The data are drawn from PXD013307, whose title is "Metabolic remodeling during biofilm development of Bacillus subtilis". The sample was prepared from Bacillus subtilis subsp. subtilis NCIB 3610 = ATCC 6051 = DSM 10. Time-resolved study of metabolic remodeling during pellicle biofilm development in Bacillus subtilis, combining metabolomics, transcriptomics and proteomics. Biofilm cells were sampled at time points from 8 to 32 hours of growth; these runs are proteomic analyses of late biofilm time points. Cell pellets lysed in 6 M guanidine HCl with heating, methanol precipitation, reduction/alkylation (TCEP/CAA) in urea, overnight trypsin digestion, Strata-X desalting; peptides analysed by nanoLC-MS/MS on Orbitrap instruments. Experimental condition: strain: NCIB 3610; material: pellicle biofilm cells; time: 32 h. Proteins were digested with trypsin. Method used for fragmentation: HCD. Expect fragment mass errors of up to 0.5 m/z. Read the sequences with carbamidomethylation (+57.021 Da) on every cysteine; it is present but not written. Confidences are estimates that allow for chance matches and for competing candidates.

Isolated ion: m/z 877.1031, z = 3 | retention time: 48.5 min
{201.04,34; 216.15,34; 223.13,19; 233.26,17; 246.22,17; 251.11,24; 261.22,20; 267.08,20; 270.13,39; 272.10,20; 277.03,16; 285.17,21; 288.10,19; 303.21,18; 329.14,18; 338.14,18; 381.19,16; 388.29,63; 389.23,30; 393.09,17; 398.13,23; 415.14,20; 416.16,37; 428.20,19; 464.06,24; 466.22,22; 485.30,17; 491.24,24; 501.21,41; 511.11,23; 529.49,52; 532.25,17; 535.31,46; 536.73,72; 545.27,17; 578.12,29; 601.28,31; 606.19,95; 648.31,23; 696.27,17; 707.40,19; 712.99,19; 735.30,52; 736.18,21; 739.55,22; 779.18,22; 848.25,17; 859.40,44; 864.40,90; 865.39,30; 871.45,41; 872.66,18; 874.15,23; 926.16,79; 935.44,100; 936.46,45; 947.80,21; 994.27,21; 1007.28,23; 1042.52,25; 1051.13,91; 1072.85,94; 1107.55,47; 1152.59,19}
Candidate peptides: {"KSSIISYSQSAFEEHAESIAAFAR": "firm, 98%"}
Mods: none
Calculated monoisotopic mass: 2628.2820 Da
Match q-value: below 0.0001
From protein: Histidinol dehydrogenase (hisD, O34651)
Taxon: Bacillus subtilis
Order not fixed by the main ion series: K1-S2, S6-Y7, S8-A11, F12-E13, A23-R24
Ion assignments:
216.15: b2
246.22: y2
285.17: b3-H2O
303.21: b3
393.09: y3
398.13: b4-H2O
416.16: b4
464.06: y4
529.49: b5
535.31: y5
536.73: y10++
601.28: y11++
648.31: y6
735.30: y7
736.18: y7 iso1
739.55: y13++
779.18: b14++ or b7
848.25: b15++ or b8-H2O
864.40: y8
865.39: y8 iso1
871.45: p-H2O+++
926.16: y17++
935.44: y9
936.46: y9 iso1
947.80: b17++
1051.13: y19++
1107.55: y20++
1152.59: b11